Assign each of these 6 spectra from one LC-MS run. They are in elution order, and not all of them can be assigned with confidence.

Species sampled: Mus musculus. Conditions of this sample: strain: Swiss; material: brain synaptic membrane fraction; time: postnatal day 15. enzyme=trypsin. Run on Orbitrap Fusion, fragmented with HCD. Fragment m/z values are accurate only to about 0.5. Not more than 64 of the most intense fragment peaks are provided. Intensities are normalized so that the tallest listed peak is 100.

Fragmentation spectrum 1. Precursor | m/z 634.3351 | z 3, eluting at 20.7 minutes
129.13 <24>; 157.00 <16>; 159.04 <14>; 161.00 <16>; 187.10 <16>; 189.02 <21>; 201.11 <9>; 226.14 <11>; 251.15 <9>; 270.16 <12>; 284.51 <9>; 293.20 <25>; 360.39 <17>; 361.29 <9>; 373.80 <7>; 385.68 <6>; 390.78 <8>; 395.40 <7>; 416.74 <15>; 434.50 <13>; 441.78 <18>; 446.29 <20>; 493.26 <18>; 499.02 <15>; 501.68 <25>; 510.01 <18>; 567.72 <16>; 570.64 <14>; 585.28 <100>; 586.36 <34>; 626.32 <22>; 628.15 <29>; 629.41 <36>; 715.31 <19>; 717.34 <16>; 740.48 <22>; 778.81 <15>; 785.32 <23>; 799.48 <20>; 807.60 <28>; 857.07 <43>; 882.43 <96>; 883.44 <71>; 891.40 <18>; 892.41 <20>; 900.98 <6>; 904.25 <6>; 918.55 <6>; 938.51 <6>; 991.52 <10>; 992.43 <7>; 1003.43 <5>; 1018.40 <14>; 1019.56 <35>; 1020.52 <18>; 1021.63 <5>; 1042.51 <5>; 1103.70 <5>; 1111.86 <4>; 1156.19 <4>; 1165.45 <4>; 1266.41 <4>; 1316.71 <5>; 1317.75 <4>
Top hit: TSVYR(+28.03)QQQPTVPQGQR (85%); alternatively other (15%)
Neutral mass: 1899.983 Da | Stretches of unproven order: R5-Q7, T10-V11, P12-R16
Fragment annotation:
129.13 <24> (none); 157.00 <16> (y1-H2O); 159.04 <14> (none); 161.00 <16> (a2); 187.10 <16> (none); 189.02 <21> (b2); 201.11 <9> (none); 226.14 <11> (b4^2); 251.15 <9> (none); 270.16 <12> (b3-H2O); 284.51 <9> (none); 293.20 <25> (y5^2); 360.39 <17> (none); 361.29 <9> (none); 373.80 <7> (none); 385.68 <6> (none); 390.78 <8> (none); 395.40 <7> (none); 416.74 <15> (none); 434.50 <13> (none); 441.78 <18> (y8^2); 446.29 <20> (b7^2); 493.26 <18> (none); 499.02 <15> (none); 501.68 <25> (b8-NH3^2 or b8-H2O^2); 510.01 <18> (none); 567.72 <16> (none); 570.64 <14> (none); 585.28 <100> (y5); 586.36 <34> (y5 isotope); 626.32 <22> (none); 628.15 <29> (none); 629.41 <36> (none); 715.31 <19> (none); 717.34 <16> (y12-NH3^2 or y12-H2O^2); 740.48 <22> (none); 778.81 <15> (none); 785.32 <23> (y7); 799.48 <20> (none); 807.60 <28> (y13^2); 857.07 <43> (y14^2); 882.43 <96> (y8); 883.44 <71> (none); 891.40 <18> (b7); 892.41 <20> (none); 900.98 <6> (y15^2); 904.25 <6> (none); 918.55 <6> (none); 938.51 <6> (none); 991.52 <10> (none); 992.43 <7> (none); 1003.43 <5> (none); 1018.40 <14> (none); 1019.56 <35> (b8); 1020.52 <18> (b8 isotope); 1021.63 <5> (none); 1042.51 <5> (none); 1103.70 <5> (none); 1111.86 <4> (none); 1156.19 <4> (none); 1165.45 <4> (none); 1266.41 <4> (none); 1316.71 <5> (b11); 1317.75 <4> (b11 isotope)

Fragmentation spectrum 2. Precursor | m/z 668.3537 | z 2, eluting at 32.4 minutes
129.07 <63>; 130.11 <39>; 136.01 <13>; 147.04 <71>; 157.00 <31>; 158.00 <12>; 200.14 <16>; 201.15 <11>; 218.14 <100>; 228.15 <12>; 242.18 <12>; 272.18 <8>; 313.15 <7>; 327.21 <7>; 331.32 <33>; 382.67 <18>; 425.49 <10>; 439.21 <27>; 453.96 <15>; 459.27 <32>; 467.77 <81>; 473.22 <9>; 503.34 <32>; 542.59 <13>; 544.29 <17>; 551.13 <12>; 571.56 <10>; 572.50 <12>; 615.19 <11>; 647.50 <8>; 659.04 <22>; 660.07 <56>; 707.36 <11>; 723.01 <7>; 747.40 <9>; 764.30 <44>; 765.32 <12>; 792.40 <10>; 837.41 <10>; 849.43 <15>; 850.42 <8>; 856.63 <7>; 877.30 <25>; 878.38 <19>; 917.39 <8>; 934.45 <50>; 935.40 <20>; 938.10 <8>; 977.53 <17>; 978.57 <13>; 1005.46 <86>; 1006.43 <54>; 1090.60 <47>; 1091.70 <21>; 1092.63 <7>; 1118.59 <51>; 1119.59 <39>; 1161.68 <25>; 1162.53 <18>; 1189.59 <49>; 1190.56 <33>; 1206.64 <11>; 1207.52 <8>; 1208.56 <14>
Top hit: RN(+0.98)SNAYGIGALAK (75%); alternatively RNSN(+0.98)AYGIGALAK (20%)
Neutral mass: 1334.693 Da
Fragment annotation, assuming the first:
129.07 <63> (a1); 130.11 <39> (none); 136.01 <13> (Imm-Y); 147.04 <71> (y1); 157.00 <31> (none); 158.00 <12> (none); 200.14 <16> (y2-H2O); 201.15 <11> (none); 218.14 <100> (y2); 228.15 <12> (none); 242.18 <12> (none); 272.18 <8> (b2); 313.15 <7> (y3-H2O); 327.21 <7> (none); 331.32 <33> (y3); 382.67 <18> (b7^2); 425.49 <10> (none); 439.21 <27> (b8^2); 453.96 <15> (none); 459.27 <32> (y5); 467.77 <81> (b9^2); 473.22 <9> (b4); 503.34 <32> (b10^2); 542.59 <13> (none); 544.29 <17> (b5); 551.13 <12> (none); 571.56 <10> (none); 572.50 <12> (y6); 615.19 <11> (none); 647.50 <8> (none); 659.04 <22> (none); 660.07 <56> (none); 707.36 <11> (b6); 723.01 <7> (none); 747.40 <9> (none); 764.30 <44> (b7); 765.32 <12> (b7 isotope); 792.40 <10> (y8); 837.41 <10> (none); 849.43 <15> (a8); 850.42 <8> (none); 856.63 <7> (none); 877.30 <25> (b8); 878.38 <19> (none); 917.39 <8> (b9-NH3); 934.45 <50> (b9); 935.40 <20> (b9 isotope); 938.10 <8> (none); 977.53 <17> (y10); 978.57 <13> (y10 isotope); 1005.46 <86> (b10); 1006.43 <54> (b10 isotope); 1090.60 <47> (none); 1091.70 <21> (none); 1092.63 <7> (none); 1118.59 <51> (b11); 1119.59 <39> (b11 isotope); 1161.68 <25> (y12-H2O or a12); 1162.53 <18> (none); 1189.59 <49> (b12); 1190.56 <33> (b12 isotope); 1206.64 <11> (none); 1207.52 <8> (none); 1208.56 <14> (none)

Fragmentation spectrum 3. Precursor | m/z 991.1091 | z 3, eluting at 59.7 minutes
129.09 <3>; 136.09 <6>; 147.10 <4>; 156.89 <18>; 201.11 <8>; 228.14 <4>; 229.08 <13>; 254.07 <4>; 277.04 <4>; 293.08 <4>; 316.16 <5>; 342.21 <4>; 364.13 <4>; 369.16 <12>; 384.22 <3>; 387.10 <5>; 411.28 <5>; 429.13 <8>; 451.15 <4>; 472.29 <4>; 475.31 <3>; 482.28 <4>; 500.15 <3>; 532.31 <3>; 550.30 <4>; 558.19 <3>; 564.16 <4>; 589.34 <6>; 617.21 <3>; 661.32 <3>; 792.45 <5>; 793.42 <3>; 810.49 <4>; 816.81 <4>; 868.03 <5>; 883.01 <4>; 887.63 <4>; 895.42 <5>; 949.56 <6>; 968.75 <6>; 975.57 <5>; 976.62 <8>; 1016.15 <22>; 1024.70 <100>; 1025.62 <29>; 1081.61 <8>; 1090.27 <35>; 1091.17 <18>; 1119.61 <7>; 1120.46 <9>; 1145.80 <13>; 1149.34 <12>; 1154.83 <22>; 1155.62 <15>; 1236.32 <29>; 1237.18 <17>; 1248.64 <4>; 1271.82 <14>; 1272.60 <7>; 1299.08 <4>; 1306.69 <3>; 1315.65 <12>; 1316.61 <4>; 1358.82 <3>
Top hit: LDLSAYEMPSEDENQEGSEEKNGTGIK with an M+1 precursor (80%); alternatively LDLSAYEMPSEDEN(+0.98)QEGSEEKNGTGIK (15%)
Neutral mass: 2970.305 Da (M+1 peak)
Fragment annotation, assuming the first:
129.09 <3> (y1-H2O); 136.09 <6> (Imm-Y); 147.10 <4> (y1); 156.89 <18> (none); 201.11 <8> (a2); 228.14 <4> (none); 229.08 <13> (b2); 254.07 <4> (none); 277.04 <4> (none); 293.08 <4> (none); 316.16 <5> (none); 342.21 <4> (b3); 364.13 <4> (none); 369.16 <12> (none); 384.22 <3> (none); 387.10 <5> (none); 411.28 <5> (none); 429.13 <8> (b4); 451.15 <4> (none); 472.29 <4> (none); 475.31 <3> (y5); 482.28 <4> (b5-H2O); 500.15 <3> (b5); 532.31 <3> (none); 550.30 <4> (none); 558.19 <3> (none); 564.16 <4> (none); 589.34 <6> (y6); 617.21 <3> (none); 661.32 <3> (none); 792.45 <5> (b7); 793.42 <3> (none); 810.49 <4> (y15^2); 816.81 <4> (none); 868.03 <5> (y16^2); 883.01 <4> (none); 887.63 <4> (none); 895.42 <5> (none); 949.56 <6> (none); 968.75 <6> (none); 975.57 <5> (y9); 976.62 <8> (none); 1016.15 <22> (none); 1024.70 <100> (y19^2); 1025.62 <29> (none); 1081.61 <8> (none); 1090.27 <35> (y20^2); 1091.17 <18> (none); 1119.61 <7> (y11); 1120.46 <9> (none); 1145.80 <13> (y21-H2O^2 or y21-NH3^2); 1149.34 <12> (none); 1154.83 <22> (y21^2); 1155.62 <15> (none); 1236.32 <29> (y22^2 or b11); 1237.18 <17> (none); 1248.64 <4> (none); 1271.82 <14> (y23^2); 1272.60 <7> (none); 1299.08 <4> (none); 1306.69 <3> (none); 1315.65 <12> (none); 1316.61 <4> (none); 1358.82 <3> (none)

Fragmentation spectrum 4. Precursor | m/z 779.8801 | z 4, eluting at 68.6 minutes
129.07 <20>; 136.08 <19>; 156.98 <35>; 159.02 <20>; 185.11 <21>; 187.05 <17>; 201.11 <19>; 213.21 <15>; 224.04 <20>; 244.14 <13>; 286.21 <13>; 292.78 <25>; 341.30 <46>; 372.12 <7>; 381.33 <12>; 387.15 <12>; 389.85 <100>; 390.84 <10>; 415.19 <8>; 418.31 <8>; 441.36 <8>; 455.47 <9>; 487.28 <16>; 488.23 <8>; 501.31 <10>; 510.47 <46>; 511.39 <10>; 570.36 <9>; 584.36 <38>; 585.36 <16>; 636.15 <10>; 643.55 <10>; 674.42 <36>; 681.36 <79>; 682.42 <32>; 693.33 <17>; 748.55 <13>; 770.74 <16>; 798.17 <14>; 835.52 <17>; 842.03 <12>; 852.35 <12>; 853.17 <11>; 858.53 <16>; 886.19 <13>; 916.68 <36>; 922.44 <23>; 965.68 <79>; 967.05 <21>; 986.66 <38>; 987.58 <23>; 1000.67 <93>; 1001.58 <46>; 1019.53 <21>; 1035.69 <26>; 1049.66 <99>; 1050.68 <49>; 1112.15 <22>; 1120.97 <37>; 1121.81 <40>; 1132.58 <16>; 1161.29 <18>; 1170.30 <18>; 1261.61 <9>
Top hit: LRSFS(+79.97)MQDLTTIRGDGAPAPSGPPPPGTGR (25%); alternatively LRS(+79.97)FSMQDLTTIRGDGAPAPSGPPPPGTGR (20%); alternatively LRSFSMQDLT(+79.97)TIRGDGAPAPSGPPPPGTGR (20%); alternatively LRSFSMQDLTT(+79.97)IRGDGAPAPSGPPPPGTGR (10%); alternatively other (25%)
Neutral mass: 3115.491 Da
Fragment annotation, assuming the first:
129.07 <20> (none); 136.08 <19> (b2^2); 156.98 <35> (none); 159.02 <20> (none); 185.11 <21> (none); 187.05 <17> (none); 201.11 <19> (none); 213.21 <15> (none); 224.04 <20> (none); 244.14 <13> (none); 286.21 <13> (none); 292.78 <25> (y6^2); 341.30 <46> (y7^2); 372.12 <7> (y4-H2O); 381.33 <12> (none); 387.15 <12> (none); 389.85 <100> (y8^2); 390.84 <10> (none); 415.19 <8> (none); 418.31 <8> (y9^2); 441.36 <8> (none); 455.47 <9> (none); 487.28 <16> (y5); 488.23 <8> (none); 501.31 <10> (none); 510.47 <46> (y11^2); 511.39 <10> (none); 570.36 <9> (none); 584.36 <38> (y6); 585.36 <16> (y6 isotope); 636.15 <10> (none); 643.55 <10> (none); 674.42 <36> (none); 681.36 <79> (y7); 682.42 <32> (y7 isotope); 693.33 <17> (none); 748.55 <13> (none); 770.74 <16> (none); 798.17 <14> (none); 835.52 <17> (y9); 842.03 <12> (none); 852.35 <12> (b15-H3PO4^2); 853.17 <11> (none); 858.53 <16> (none); 886.19 <13> (none); 916.68 <36> (b17-H3PO4^2); 922.44 <23> (y10); 965.68 <79> (b17^2); 967.05 <21> (none); 986.66 <38> (none); 987.58 <23> (none); 1000.67 <93> (b19-H3PO4^2); 1001.58 <46> (none); 1019.53 <21> (y11); 1035.69 <26> (none); 1049.66 <99> (b19^2); 1050.68 <49> (none); 1112.15 <22> (none); 1120.97 <37> (b22-H3PO4^2); 1121.81 <40> (none); 1132.58 <16> (b21-H2O^2); 1161.29 <18> (none); 1170.30 <18> (b22^2); 1261.61 <9> (none)

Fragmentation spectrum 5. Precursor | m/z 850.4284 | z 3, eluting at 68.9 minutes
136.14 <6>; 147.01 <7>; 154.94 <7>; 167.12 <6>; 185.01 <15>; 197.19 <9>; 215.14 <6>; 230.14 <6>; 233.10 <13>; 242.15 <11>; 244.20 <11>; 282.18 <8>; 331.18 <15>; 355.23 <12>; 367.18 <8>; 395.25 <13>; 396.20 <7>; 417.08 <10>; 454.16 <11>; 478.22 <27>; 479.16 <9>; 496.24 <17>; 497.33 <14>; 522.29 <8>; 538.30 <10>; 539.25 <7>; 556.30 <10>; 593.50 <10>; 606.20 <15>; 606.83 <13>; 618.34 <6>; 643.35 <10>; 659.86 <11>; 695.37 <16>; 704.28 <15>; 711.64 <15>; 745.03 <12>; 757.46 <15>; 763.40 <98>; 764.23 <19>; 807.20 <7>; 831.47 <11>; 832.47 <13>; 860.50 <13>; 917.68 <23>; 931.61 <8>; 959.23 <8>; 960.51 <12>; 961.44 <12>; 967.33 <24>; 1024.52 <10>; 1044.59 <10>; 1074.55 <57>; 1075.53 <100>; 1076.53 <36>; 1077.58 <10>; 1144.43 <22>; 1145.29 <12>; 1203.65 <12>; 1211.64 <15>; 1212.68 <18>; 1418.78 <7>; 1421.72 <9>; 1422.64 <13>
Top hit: EMPGSLVNGLQPLPAHQENGFSPK with an M+2 precursor (75%); alternatively EMPGSLVNGLQPLPAHQEN(+0.98)GFSPK with an M+1 precursor (15%)
Neutral mass: 2548.263 Da (M+2 peak)
Fragment annotation, assuming the first:
136.14 <6> (none); 147.01 <7> (y1); 154.94 <7> (none); 167.12 <6> (none); 185.01 <15> (none); 197.19 <9> (none); 215.14 <6> (none); 230.14 <6> (none); 233.10 <13> (a2); 242.15 <11> (none); 244.20 <11> (y2); 282.18 <8> (none); 331.18 <15> (y3); 355.23 <12> (none); 367.18 <8> (none); 395.25 <13> (none); 396.20 <7> (none); 417.08 <10> (none); 454.16 <11> (none); 478.22 <27> (y4); 479.16 <9> (y4 isotope); 496.24 <17> (none); 497.33 <14> (none); 522.29 <8> (y9^2); 538.30 <10> (none); 539.25 <7> (none); 556.30 <10> (none); 593.50 <10> (none); 606.20 <15> (y11^2 or y17-H2O^3); 606.83 <13> (none); 618.34 <6> (none); 643.35 <10> (none); 659.86 <11> (b13-H2O^2); 695.37 <16> (none); 704.28 <15> (none); 711.64 <15> (y13^2); 745.03 <12> (none); 757.46 <15> (none); 763.40 <98> (y22^3); 764.23 <19> (none); 807.20 <7> (none); 831.47 <11> (none); 832.47 <13> (none); 860.50 <13> (y16^2); 917.68 <23> (y17^2); 931.61 <8> (none); 959.23 <8> (none); 960.51 <12> (none); 961.44 <12> (none); 967.33 <24> (y18^2); 1024.52 <10> (none); 1044.59 <10> (none); 1074.55 <57> (none); 1075.53 <100> (none); 1076.53 <36> (none); 1077.58 <10> (none); 1144.43 <22> (y22^2); 1145.29 <12> (none); 1203.65 <12> (none); 1211.64 <15> (y11); 1212.68 <18> (none); 1418.78 <7> (none); 1421.72 <9> (y13); 1422.64 <13> (none)

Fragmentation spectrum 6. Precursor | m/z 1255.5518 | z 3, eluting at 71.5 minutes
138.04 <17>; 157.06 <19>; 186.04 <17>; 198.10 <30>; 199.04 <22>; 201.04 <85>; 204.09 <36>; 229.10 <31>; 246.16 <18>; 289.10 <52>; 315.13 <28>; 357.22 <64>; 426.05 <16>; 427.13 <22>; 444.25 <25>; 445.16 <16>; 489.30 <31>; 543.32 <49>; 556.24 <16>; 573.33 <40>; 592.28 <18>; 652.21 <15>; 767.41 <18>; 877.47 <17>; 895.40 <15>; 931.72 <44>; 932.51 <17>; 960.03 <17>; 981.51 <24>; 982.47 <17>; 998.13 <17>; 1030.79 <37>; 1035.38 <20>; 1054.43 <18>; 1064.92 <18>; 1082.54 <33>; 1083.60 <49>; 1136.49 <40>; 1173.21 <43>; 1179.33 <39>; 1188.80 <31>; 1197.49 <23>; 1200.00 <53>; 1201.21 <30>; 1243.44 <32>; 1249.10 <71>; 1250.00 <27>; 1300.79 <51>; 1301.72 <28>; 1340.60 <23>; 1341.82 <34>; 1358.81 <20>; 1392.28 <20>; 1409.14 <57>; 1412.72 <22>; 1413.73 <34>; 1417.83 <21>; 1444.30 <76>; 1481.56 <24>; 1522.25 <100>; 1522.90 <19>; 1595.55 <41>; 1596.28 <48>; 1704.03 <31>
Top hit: DLQSEFGVATDSHHSSFGSSSWSQDTSQN(+0.98)YSLGGR with an M+2 precursor (85%); alternatively other (15%)
Neutral mass: 3763.634 Da (M+2 peak) | Stretches of unproven order: D1-L2, G7-V8, A9-D11, S12-H13, H14-S21, S23-D25, N29-Y30, S31-L32, G33-R35
Fragment annotation:
138.04 <17> (none); 157.06 <19> (none); 186.04 <17> (none); 198.10 <30> (none); 199.04 <22> (none); 201.04 <85> (a2); 204.09 <36> (none); 229.10 <31> (b2); 246.16 <18> (none); 289.10 <52> (y3); 315.13 <28> (none); 357.22 <64> (b3); 426.05 <16> (none); 427.13 <22> (none); 444.25 <25> (b4); 445.16 <16> (none); 489.30 <31> (y5); 543.32 <49> (none); 556.24 <16> (b5-NH3); 573.33 <40> (b5); 592.28 <18> (none); 652.21 <15> (none); 767.41 <18> (y7); 877.47 <17> (y8-H2O); 895.40 <15> (y8); 931.72 <44> (none); 932.51 <17> (none); 960.03 <17> (none); 981.51 <24> (none); 982.47 <17> (y9); 998.13 <17> (none); 1030.79 <37> (none); 1035.38 <20> (none); 1054.43 <18> (none); 1064.92 <18> (none); 1082.54 <33> (b21^2); 1083.60 <49> (y10); 1136.49 <40> (y32^3); 1173.21 <43> (none); 1179.33 <39> (none); 1188.80 <31> (y22^2); 1197.49 <23> (none); 1200.00 <53> (none); 1201.21 <30> (none); 1243.44 <32> (none); 1249.10 <71> (parent-H2O^3); 1250.00 <27> (none); 1300.79 <51> (y24^2); 1301.72 <28> (none); 1340.60 <23> (b25^2); 1341.82 <34> (none); 1358.81 <20> (none); 1392.28 <20> (none); 1409.14 <57> (none); 1412.72 <22> (none); 1413.73 <34> (y13); 1417.83 <21> (none); 1444.30 <76> (y27^2); 1481.56 <24> (none); 1522.25 <100> (y29^2); 1522.90 <19> (none); 1595.55 <41> (y30^2); 1596.28 <48> (none); 1704.03 <31> (y32^2)